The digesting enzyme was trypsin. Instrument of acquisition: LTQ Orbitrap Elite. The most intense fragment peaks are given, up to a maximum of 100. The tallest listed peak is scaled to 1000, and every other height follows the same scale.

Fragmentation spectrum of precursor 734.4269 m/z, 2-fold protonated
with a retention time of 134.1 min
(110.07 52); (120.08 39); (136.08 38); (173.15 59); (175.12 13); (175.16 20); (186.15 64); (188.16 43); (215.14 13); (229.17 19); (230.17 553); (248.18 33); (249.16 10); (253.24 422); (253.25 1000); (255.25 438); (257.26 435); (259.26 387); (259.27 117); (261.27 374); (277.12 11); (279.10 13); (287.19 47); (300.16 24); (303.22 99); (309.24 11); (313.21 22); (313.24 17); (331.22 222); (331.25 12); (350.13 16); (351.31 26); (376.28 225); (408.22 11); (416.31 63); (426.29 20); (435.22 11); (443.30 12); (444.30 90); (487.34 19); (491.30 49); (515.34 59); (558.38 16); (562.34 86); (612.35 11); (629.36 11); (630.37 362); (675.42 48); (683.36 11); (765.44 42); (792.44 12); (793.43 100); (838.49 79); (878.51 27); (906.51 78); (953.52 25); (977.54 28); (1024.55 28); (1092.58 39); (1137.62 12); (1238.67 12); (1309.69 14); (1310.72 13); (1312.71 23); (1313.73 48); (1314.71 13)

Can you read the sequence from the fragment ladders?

With a charge of 2+, the precursor at m/z 734.4269 amounts to 1466.839 Da as a neutral molecule.

Start at 19.018 (water plus a proton) and follow the y series from the C-terminus:
y1 376.28: +357.26 = K(+229.16)
y2 491.30: +115.02 = D
y3 562.34: +71.04 = A
y4 675.42: +113.08 = L/I
y5 838.49: +163.07 = Y
y6 953.52: +115.03 = D
y7 1024.55: +71.03 = A
Last y ion to whole peptide (MH+): 443.30 = a gap that may be L/I + T, after taking off the terminal +229.16 (this step gives no order)

Here is the b series, read from the N-terminus and starting from a proton (1.007):
b1 331.22: +330.21 = T with the terminal +229.16
b2 444.30: +113.08 = L/I
b3 515.34: +71.04 = A
b4 630.37: +115.03 = D
b5 793.43: +163.06 = Y
b6 906.51: +113.08 = L/I
b ion 1092.58: +186.07 = a gap that may be W, or A + D, or E + G (this step gives no order)
The whole peptide (MH+ - H2O) lies 357.26 above the last b ion, matching K(+229.16)

It matches [TMT6plex]-TIADYLADK[TMT6plex], which is 1466.839 Da by calculation. Caveat: nothing in these steps tells L from I.

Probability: 99%
Fragment annotation: y1 at 376.28, y2 at 491.30, y3 at 562.34, y4 at 675.42, y5 at 838.49, y6 at 953.52, y7 at 1024.55, b1 at 331.22, b2 at 444.30, b3 at 515.34, b4 at 630.37, b5 at 793.43, b6 at 906.51, b8 at 1092.58, b2-H2O at 426.29, b4-H2O at 612.35, a1 at 303.22, a2 at 416.31, a3 at 487.34, a5 at 765.44, a6 at 878.51, IAD internal at 300.16, ADY internal at 350.13, immonium Y at 136.08, intact tag at 230.17